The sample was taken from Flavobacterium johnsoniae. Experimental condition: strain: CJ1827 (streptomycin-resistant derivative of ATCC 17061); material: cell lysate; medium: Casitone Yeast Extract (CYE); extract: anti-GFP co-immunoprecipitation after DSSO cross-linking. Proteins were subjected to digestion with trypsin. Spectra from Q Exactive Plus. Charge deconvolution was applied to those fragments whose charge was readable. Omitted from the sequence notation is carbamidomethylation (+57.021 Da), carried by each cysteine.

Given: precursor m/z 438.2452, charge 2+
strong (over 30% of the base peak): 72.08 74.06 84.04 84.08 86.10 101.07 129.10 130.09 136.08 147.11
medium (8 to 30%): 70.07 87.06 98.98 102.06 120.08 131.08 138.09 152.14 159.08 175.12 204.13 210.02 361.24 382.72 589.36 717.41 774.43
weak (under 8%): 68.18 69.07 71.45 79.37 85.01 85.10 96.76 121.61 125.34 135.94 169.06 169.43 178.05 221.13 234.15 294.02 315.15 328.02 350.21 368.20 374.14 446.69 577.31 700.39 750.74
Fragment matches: 147.11 is y1, 361.24 is y3, 589.36 is y5, 717.41 is y6, 774.43 is y7, 159.08 is b2, 129.10 is y1-H2O, 130.09 is y1-NH3, 700.39 is y6-NH3, 350.21 is y6-H2O^2+, 74.06 is a1, 131.08 is a2, 84.04 is immonium Q-NH3, 84.08 is immonium K-NH3, 86.10 is immonium L/I, 101.07 is immonium Q
Peptide: TGQDLTIK
Est. probability: 0.99
Mods: none; Formula: C37H66N10O14; Bonds covered: 5 of 7; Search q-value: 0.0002; Measured neutral mass: 874.476 Da; Order taken from the database: D4-L5, T6-I7